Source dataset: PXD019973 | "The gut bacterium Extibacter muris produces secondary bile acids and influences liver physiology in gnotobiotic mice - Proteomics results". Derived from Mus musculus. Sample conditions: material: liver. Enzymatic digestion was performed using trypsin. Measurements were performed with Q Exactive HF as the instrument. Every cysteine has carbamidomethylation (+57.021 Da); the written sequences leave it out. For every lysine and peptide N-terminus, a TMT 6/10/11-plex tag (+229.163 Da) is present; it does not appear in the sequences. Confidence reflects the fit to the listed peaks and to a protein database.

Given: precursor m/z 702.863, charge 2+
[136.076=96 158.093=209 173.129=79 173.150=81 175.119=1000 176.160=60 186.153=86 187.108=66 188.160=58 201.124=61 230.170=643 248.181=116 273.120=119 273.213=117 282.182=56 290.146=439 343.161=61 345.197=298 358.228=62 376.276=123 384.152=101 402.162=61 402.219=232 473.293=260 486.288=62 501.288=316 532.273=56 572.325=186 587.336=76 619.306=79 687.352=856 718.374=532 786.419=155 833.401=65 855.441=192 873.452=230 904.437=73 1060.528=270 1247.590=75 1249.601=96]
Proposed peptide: DGVAN[Deamidated]VSIEDR
Confidence in the match: secure
Chemical formula: C55[13C]4H98N15[15N]O23
Monoisotopic mass: 1403.7095 Da
Protein's organism: Mus musculus
Observed mass: 1403.711 Da
Order not fixed by the main ion series: I8-E9
Peak assignments:
[136.076=96(n/a) 158.093=209(y1-17) 173.129=79(internal-SI-28) 173.150=81(n/a) 175.119=1000(y1) 176.160=60(n/a) 186.153=86(n/a) 187.108=66(internal-VS) 188.160=58(n/a) 201.124=61(internal-SI) 230.170=643(intact tag) 248.181=116(n/a) 273.120=119(y2-17) 273.213=117(n/a) 282.182=56(n/a) 290.146=439(y2) 343.161=61(internal-GVAN[Deamidated]) 345.197=298(b1) 358.228=62(n/a) 376.276=123(n/a) 384.152=101(n/a) 402.162=61(y3-17) 402.219=232(b2) 473.293=260(a3) 486.288=62(n/a) 501.288=316(b3) 532.273=56(y4) 572.325=186(b4) 587.336=76(n/a) 619.306=79(y5) 687.352=856(b5) 718.374=532(y6) 786.419=155(b6) 833.401=65(y7) 855.441=192(b7-18) 873.452=230(b7) 904.437=73(y8) 1060.528=270(y10) 1247.590=75(n/a) 1249.601=96(n/a)]